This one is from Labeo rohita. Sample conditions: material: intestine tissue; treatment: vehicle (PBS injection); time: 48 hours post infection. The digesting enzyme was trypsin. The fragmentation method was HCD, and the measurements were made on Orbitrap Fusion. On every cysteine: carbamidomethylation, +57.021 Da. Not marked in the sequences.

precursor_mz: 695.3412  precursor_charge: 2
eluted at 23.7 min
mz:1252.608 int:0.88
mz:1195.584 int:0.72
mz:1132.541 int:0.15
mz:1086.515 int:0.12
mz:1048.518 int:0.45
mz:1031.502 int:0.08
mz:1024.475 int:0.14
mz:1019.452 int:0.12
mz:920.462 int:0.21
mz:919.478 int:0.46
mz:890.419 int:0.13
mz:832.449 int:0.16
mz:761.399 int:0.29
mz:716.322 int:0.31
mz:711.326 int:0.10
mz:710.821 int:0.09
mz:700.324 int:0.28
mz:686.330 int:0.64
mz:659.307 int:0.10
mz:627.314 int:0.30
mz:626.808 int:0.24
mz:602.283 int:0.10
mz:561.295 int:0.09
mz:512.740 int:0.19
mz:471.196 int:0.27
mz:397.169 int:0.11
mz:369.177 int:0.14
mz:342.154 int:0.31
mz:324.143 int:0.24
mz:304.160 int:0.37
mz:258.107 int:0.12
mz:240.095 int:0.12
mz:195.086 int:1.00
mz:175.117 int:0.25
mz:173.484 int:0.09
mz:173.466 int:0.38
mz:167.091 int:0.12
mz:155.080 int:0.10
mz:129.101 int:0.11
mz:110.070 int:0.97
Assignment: HGFESASIKEER
Match confidence: confident, 99%
Competing matches: none
Modified residues: none
Monoisotopic mass: 1388.6684 Da
Share of listed intensity explained: 70%
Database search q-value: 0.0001
Source protein: Myosin-11-like isoform X1 (ROHU_015601, A0A498NNZ3)
Protein positions: 42-53
Observed mass: 1388.668 Da
Residues the ladder does not order: A6-I8, K9-E10
Assignments:
110.070	H immonium
167.091	a2
175.117	y1
195.086	b2
304.160	y2
324.143	b3-H2O
342.154	b3
471.196	b4
561.295	y4
626.808	y11++
627.314	y11++ isotope
686.330	prec-H2O++
832.449	y7
919.478	y8
1031.502	y9-NH3
1048.518	y9
1086.515	b10
1195.584	y10
1252.608	y11